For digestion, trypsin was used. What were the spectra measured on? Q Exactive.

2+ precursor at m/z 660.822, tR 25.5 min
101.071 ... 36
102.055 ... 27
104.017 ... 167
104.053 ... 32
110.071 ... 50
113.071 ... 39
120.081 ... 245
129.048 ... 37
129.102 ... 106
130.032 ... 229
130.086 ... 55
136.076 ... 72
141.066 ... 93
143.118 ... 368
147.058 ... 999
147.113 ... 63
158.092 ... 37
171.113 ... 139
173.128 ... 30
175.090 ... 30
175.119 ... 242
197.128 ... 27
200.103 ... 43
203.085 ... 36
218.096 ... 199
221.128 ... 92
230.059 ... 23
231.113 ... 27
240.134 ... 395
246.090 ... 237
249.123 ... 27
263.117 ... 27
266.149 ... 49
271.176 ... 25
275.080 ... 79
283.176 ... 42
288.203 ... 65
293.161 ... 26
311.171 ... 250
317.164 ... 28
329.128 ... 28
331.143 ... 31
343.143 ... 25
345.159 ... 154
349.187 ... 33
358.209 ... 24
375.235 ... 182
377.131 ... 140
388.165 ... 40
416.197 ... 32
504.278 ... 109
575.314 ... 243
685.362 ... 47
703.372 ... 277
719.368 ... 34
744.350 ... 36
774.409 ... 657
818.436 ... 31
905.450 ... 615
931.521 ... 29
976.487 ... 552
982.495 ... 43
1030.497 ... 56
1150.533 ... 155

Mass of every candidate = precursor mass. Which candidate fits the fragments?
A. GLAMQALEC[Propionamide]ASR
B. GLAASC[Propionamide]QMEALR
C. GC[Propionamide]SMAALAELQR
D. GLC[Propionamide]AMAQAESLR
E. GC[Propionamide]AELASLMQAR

Best fit: D

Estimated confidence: probable, 90%
Marked peaks: y7 774.409; y8 905.450; y9 976.487; a2 143.118; y6 703.372; y5 575.314; y1 175.119; C[Propionamide]A internal 246.090; C[Propionamide]A-CO internal 218.096; y3 375.235; y10 1150.533; b3 345.159; C[Propionamide]AM internal 377.131; b2 171.113; y4 504.278; y2 288.203; y6-H2O 685.362; AQ internal 200.103; y1-NH3 158.092; AM internal 203.085; imm(Q) 101.071; imm(M) 104.053; b4 416.197; MAQ internal 331.143; AM-CO internal 175.090; a3 317.164; imm(E) 102.055; y2-NH3 271.176; y3-NH3 358.209